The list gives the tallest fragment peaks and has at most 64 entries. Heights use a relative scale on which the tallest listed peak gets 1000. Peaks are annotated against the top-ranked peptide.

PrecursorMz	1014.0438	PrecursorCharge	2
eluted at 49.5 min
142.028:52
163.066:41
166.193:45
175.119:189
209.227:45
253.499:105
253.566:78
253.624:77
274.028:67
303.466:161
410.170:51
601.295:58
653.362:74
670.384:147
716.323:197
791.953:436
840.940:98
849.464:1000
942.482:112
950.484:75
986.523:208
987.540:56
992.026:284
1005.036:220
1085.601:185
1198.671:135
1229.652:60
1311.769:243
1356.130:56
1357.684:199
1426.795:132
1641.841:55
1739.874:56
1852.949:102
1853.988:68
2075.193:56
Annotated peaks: 175.119 y1 | 601.295 b5 | 653.362 y6-NH3 | 670.384 y6 | 716.323 b6 | 791.953 y14 2+ | 840.940 y15-NH3 2+ | 849.464 y15 2+ | 942.482 b8 | 986.523 y9 | 1005.036 prec-H2O 2+ | 1085.601 y10 | 1198.671 y11 | 1229.652 b11 | 1311.769 y12 | 1357.684 b12 | 1426.795 y13 | 1739.874 b16 | 1852.949 b17
First choice: TLDDRDLIVSTQPGEVIR 0.99
Calculated monoisotopic mass: 2026.0695 Da; Matched intensity: 74%; Bond coverage: 11 of 17; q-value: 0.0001; Species: Drosophila melanogaster; Neutral mass: 2026.073 Da

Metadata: The sample was obtained from Drosophila melanogaster. Cleaved with trypsin. Measured on Q Exactive HF (HCD).